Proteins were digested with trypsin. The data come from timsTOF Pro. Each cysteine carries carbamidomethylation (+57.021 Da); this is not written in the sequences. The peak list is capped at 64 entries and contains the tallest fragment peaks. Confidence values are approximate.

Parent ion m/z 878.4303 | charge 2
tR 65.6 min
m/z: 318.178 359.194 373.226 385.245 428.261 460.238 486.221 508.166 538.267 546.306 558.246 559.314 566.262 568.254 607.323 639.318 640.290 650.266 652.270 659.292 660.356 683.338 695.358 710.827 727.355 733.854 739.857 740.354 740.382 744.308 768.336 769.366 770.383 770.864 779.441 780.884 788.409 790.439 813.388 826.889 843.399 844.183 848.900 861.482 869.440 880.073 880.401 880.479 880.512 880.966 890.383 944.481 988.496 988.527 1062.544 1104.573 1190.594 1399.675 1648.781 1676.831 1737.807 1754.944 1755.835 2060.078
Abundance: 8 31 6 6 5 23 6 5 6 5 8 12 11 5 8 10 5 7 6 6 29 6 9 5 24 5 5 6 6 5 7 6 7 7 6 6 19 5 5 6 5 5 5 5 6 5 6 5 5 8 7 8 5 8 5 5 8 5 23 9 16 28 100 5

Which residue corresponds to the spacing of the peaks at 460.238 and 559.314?
gap=99.076; residue=valine (V); residue mass=99.068

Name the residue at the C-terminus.
Lysine, written K.

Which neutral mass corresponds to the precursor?
1754.846 Da [(m/z − 1.00728) × 2].

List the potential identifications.
#1 LFGM(ox)TSDSLQTVTPDK, probability 99%

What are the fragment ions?
318.178 (b3), 359.194 (y3), 460.238 (y4), 538.267 (a5), 559.314 (y5), 566.262 (b5), 660.356 (y6), 710.827 (y13-H2O²⁺), 768.336 (b7), 788.409 (y7), 988.527 (y9), 1190.594 (y11), 1755.835 (precursor)